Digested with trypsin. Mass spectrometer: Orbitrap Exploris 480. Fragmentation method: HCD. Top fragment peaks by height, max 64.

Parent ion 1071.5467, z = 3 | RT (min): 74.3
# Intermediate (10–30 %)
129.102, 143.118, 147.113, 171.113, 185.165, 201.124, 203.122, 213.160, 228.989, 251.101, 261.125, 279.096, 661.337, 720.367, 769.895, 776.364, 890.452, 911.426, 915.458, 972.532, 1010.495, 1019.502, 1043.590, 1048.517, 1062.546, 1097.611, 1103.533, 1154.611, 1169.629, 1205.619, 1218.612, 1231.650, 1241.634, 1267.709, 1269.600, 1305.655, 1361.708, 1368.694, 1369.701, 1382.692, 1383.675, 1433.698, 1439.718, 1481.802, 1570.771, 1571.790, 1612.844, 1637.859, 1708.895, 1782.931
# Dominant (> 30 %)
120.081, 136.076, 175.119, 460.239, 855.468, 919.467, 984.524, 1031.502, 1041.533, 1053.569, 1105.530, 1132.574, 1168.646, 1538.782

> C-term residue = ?
That is arginine (R).

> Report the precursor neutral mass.
3211.618 Da, from (m/z − 1.00728) × 3.

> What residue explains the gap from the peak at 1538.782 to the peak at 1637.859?
Between the peaks lies a gap of 99.077, matching valine (V), for which the residue mass is 99.068.

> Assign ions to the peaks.
136.076: immonium Y | 143.118: IG-CO internal | 171.113: IG internal | 175.119: y1+ | 185.165: LV-CO internal | 201.124: LS internal | 213.160: LV internal | 251.101: a2+ | 279.096: b2+ | 460.239: y8++ | 720.367: b14++ | 769.895: b15++ | 855.468: y8-CH4SO+ | 890.452: b18++ | 915.458: b8+ | 919.467: y8+ | 972.532: y19++ | 1041.533: y10-CH4SO+ | 1048.517: y9+ | 1105.530: y10+ | 1154.611: y11-CH4SO+ | 1218.612: y11+ | 1269.600: b12+ | 1305.655: y12+ | 1369.701: y13-CH4SO+ | 1382.692: b13+ | 1433.698: y13+ | 1439.718: b14+ | 1538.782: b15+ | 1637.859: b16+ | 1708.895: b17+

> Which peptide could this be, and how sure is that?
DYLSSLVHPGEAIGVVAAQSIGEPGTQM[Oxidation]TLR (99%)